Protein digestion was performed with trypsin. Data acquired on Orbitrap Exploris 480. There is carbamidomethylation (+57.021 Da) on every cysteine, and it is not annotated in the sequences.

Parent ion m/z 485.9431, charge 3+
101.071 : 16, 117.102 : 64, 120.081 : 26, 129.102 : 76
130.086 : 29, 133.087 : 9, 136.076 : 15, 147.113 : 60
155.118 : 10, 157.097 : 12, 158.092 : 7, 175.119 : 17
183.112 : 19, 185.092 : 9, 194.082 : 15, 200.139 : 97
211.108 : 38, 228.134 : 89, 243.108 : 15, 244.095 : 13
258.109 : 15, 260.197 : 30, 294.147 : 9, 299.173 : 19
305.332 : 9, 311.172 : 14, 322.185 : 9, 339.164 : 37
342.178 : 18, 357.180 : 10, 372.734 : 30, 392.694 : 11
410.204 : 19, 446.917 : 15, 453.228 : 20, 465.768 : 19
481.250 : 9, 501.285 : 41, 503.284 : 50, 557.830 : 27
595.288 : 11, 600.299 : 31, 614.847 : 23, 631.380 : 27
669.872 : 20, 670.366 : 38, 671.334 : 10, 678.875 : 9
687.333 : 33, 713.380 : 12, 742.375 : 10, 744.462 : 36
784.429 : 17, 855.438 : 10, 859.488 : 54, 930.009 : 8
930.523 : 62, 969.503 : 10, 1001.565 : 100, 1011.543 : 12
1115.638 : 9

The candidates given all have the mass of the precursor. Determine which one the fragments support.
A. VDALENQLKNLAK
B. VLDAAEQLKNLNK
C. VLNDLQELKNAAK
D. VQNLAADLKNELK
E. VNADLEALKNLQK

It's D: VQNLAADLKNELK. Matched b and y ions: 3 for A, 2 for B, 2 for C, 16 for D and 2 for E.

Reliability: 0.99
Peak identities: {"immonium Q": 101.071, "y1-H2O": 129.102, "y1-NH3": 130.086, "y1": 147.113, "a2": 200.139, "b2-NH3": 211.108, "b2": 228.134, "internal QN": 243.108, "internal NE": 244.095, "internal AAD": 258.109, "y2": 260.197, "internal NLA": 299.173, "b3": 342.178, "internal NEL": 357.180, "y6²⁺": 372.734, "y8²⁺": 465.768, "y9²⁺": 501.285, "y4": 503.284, "y10²⁺": 557.830, "y11²⁺": 614.847, "y5": 631.380, "y12-H2O²⁺": 669.872, "y12-NH3²⁺": 670.366, "y12²⁺": 678.875, "y6": 744.462, "y7": 859.488, "y8": 930.523, "y9": 1001.565}